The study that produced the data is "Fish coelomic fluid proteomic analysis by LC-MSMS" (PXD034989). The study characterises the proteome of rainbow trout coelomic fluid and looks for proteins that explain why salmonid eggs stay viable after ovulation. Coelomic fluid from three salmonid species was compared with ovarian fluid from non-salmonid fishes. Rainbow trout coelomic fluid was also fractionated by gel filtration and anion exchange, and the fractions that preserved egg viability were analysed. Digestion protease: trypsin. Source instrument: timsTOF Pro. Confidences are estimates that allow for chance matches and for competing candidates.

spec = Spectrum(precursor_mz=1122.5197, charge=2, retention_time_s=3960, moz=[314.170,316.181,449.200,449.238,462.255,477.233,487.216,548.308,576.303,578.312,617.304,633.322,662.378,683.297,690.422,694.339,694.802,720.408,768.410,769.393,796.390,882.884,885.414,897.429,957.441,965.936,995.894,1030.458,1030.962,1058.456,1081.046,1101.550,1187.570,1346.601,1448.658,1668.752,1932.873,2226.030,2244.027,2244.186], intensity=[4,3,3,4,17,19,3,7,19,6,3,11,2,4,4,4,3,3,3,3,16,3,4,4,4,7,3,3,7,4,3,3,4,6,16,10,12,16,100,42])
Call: ALEYVGYTC[Carbamidomethyl]SSSTYTVDSLK [0.99]
Modifications: carbamidomethylation on C9
Formula: C98H150N22O36S
Calculated mass: 2243.0304 Da
Share of listed intensity explained: 66%
Bonds covered: 10 of 19
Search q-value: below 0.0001
Order not fixed by the main ion series: A1-L2, S10-Y14, T15-V16, D17-K20
Explained peaks:
y4 462.26
y6 662.38
y11 1187.57
y13 1448.66
y15 1668.75
y17++ 965.94
y18++ 1030.46
b3 314.17
b4 477.23
b5 576.30
b6 633.32
b7 796.39
b8 897.43
y17-NH3++ 957.44
a4 449.24
a5 548.31
precursor 2244.03
int(EYVG) 449.20
y18++ isotope 1030.96